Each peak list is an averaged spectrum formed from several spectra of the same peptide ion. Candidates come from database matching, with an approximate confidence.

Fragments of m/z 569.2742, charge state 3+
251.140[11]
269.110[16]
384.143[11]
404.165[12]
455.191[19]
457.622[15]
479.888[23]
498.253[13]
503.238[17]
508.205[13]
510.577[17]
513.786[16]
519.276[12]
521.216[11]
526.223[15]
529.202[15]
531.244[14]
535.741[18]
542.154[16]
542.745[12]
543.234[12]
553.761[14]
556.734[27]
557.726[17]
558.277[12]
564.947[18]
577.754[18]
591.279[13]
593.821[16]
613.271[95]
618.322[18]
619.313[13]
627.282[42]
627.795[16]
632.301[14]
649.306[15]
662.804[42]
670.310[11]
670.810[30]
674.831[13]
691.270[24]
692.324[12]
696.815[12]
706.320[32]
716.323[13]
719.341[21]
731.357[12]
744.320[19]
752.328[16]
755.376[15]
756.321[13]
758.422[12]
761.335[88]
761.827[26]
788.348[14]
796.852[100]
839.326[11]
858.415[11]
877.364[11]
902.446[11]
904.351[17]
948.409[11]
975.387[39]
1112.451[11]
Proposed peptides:
1) IAEESHHFHHLVSY	near certain, 99%
Mods: none; Molecular formula: C78H108N22O22; Monoisotopic mass: 1704.8009 Da; Matched intensity: 35%
Marked peaks: 269.110 y(2), 618.322 y(5), 755.376 y(6), 902.446 y(7), 632.301 y(10)^2+, 696.815 y(11)^2+, 761.335 y(12)^2+, 796.852 y(13)^2+, 613.271 b(10)^2+, 719.341 b(12)^2+, 752.328 y(12)-18^2+, 535.741 b(9)-18^2+, 761.827 y(12)^2+ isotope

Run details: Organism: Zea mays. Precursors were fragmented using CID.